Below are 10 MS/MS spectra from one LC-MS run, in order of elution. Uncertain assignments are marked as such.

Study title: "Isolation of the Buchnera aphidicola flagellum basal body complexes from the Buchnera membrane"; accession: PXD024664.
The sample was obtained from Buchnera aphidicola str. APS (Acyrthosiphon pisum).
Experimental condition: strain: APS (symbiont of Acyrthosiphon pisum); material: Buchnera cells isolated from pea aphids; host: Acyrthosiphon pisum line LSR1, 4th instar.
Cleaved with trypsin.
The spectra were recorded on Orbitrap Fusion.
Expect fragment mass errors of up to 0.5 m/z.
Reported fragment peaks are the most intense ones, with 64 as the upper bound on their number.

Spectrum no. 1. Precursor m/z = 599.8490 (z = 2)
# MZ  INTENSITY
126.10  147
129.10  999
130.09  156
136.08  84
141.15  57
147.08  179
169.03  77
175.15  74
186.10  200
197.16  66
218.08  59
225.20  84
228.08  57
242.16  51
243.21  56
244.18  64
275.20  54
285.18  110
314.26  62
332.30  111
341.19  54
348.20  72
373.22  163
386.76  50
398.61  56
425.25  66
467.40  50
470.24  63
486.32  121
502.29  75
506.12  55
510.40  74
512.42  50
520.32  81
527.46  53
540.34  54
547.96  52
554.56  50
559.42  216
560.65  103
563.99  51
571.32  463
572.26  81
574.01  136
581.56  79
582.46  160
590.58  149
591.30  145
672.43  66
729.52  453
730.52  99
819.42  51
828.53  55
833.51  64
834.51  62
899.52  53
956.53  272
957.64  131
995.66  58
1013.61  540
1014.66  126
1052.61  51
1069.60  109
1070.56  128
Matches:
#1 NKGIINLNNAK 0.75
#2 something unlisted 0.25
Matched peaks:
y1	147.08
y2	218.08
y3	332.30
y5	559.42
y8	899.52
y9	956.53
b2	243.21
b10	1052.61
y1-H2O	129.10
y3-H2O	314.26
b2-H2O	225.20
y9 iso1	957.64

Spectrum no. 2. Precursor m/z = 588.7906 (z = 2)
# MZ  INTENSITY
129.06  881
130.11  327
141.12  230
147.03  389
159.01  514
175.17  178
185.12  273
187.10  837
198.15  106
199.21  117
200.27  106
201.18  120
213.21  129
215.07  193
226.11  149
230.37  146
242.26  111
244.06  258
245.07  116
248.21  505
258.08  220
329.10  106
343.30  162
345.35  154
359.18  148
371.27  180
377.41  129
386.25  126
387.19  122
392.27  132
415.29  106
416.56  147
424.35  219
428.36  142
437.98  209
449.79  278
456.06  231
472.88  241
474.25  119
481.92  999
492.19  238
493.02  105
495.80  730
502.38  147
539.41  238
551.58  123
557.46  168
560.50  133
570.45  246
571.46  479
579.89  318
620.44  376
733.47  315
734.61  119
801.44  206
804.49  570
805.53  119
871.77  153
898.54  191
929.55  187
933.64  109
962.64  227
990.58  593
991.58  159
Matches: unknown

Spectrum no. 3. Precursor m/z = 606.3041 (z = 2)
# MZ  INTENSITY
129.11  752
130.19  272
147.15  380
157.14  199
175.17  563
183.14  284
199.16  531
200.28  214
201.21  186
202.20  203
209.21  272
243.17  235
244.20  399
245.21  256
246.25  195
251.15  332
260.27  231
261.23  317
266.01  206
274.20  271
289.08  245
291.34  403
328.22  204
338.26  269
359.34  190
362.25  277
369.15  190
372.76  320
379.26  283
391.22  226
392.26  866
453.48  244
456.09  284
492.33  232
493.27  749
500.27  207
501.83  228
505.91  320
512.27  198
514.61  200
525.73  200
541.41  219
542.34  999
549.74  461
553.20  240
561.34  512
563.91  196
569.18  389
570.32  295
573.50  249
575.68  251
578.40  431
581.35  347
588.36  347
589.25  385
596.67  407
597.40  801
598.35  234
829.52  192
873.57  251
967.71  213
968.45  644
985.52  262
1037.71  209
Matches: no peptide assigned

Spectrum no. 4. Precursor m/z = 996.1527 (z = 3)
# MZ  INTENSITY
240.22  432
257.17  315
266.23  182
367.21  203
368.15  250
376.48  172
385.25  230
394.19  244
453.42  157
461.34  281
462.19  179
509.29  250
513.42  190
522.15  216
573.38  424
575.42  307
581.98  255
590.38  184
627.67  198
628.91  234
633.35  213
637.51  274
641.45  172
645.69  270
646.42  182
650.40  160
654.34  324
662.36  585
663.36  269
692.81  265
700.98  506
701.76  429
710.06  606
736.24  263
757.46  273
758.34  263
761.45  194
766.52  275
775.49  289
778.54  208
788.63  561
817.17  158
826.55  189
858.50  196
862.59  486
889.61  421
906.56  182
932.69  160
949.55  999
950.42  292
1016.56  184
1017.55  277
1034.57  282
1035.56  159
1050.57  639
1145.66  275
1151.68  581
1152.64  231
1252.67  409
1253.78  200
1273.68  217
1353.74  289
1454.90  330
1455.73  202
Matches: no confident match

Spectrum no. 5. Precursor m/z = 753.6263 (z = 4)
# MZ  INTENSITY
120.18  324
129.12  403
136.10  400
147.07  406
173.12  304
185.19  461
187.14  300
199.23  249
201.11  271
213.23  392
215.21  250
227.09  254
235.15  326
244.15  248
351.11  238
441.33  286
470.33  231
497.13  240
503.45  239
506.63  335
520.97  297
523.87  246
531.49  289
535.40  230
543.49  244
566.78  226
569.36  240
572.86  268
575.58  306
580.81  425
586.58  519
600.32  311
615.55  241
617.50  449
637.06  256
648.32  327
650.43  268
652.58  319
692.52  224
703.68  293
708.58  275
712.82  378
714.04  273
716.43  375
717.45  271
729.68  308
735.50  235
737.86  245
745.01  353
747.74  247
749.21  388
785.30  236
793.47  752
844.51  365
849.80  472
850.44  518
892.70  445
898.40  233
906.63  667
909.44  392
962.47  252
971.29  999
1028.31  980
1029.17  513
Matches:
#1 RAVIESENSAERDQLLENLQEGM(ox)HVK 0.90
Matched peaks:
y1	147.07
y6	716.43
y7	844.51
y16^3	652.58
b13^2	729.68
b14^2	793.47
b15^2	849.80
b16^2	906.63
b17^2	971.29
b18^2	1028.31
a1 or y1-H2O	129.12
b5 or y5-H2O	569.36
precursor-H2O^4	749.21

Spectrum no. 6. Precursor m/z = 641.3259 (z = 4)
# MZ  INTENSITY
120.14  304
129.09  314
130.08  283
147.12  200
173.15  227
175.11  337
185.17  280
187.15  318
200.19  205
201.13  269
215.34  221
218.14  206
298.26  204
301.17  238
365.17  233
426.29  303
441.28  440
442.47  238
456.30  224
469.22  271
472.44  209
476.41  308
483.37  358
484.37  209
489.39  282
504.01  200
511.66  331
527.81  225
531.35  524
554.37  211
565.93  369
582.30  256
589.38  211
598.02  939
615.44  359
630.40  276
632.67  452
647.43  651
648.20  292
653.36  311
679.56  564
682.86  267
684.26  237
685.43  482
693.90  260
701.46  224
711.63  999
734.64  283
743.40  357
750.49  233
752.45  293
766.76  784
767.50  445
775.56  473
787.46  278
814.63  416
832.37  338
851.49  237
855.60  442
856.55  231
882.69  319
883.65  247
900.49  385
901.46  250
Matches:
#1 LSENQEQAIQGAVSGAQHVHLM(ox)AK 0.99
Matched peaks:
y1	147.12
y2	218.14
y3	365.17
y5	615.44
y7	851.49
y11^2	598.02
y12^2	647.43
y13^2	682.86
y14^2	711.63
y15^2	775.56
y16^2	832.37
b2	201.13
b6	701.46
b8	900.49
y1-H2O	129.09
y2-H2O	200.19
b6-NH3	684.26
a2	173.15
y10^2 or b5-H2O	554.37
b8 iso1	901.46

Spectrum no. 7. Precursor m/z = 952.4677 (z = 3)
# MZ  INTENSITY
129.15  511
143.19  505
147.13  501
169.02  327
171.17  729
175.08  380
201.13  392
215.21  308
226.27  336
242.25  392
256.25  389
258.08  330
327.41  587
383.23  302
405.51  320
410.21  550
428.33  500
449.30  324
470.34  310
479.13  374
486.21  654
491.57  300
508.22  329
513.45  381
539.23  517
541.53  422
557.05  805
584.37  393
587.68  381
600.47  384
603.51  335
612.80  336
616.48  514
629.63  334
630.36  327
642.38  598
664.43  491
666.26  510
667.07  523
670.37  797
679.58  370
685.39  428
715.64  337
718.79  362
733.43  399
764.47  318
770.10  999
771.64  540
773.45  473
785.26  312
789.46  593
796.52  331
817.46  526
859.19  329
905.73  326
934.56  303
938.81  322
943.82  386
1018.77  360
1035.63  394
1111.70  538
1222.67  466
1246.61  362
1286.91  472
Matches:
#1 AVIESENSAERDQLLENLQEGM(ox)HVK 0.90
Matched peaks:
y1	147.13
y3	383.23
y22^2	1286.91
b2	171.17
b13^2	715.64
y1-H2O	129.15
a2	143.19
a3	256.25

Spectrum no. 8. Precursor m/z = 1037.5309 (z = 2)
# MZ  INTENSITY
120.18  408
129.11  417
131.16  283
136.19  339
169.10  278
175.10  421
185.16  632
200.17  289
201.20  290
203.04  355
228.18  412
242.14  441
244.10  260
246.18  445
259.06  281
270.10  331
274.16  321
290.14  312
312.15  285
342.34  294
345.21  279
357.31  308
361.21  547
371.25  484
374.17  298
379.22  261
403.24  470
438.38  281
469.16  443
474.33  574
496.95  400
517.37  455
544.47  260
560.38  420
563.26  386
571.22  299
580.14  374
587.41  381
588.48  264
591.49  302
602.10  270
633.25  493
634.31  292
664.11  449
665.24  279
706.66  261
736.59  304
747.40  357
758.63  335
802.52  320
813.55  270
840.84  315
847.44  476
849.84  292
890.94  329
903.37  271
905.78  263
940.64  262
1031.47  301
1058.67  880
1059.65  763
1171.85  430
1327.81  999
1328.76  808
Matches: none found

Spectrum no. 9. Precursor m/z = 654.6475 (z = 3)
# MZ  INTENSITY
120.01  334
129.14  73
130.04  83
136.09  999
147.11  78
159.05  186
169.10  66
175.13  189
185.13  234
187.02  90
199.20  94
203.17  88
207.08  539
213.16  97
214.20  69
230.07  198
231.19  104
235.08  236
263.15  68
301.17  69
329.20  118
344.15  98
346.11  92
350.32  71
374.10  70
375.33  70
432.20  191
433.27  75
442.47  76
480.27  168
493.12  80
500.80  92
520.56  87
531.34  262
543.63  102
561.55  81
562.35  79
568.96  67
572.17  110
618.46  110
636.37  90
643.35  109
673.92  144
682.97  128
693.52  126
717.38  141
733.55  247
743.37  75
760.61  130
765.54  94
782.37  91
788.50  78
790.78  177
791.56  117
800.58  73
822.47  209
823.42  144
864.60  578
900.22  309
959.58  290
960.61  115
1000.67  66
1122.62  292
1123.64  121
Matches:
#1 YAFDTEIYHEYEIIR 0.99
Matched peaks:
y1	175.13
y5	693.52
y6	822.47
y7	959.58
y7^2	480.27
y8	1122.62
y9^2	618.46
y10^2	682.97
y11^2	733.55
y12^2	790.78
y13^2	864.60
y14^2	900.22
b2	235.08
y10-H2O^2	673.92
a2	207.08
immonium F	120.01
immonium Y	136.09
y6 iso1	823.42
y7 iso1	960.61
y8 iso1	1123.64

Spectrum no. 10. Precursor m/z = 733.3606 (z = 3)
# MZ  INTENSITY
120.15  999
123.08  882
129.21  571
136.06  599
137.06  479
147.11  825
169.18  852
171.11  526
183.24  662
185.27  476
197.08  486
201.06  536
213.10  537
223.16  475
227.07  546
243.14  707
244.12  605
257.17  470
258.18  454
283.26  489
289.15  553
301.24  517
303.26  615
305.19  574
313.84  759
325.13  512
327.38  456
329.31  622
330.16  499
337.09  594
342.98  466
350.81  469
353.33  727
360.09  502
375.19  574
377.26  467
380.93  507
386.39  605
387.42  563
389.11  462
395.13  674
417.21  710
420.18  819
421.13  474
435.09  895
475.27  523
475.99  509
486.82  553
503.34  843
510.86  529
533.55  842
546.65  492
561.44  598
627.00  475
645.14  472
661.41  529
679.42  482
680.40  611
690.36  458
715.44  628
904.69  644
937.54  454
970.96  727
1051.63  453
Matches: none found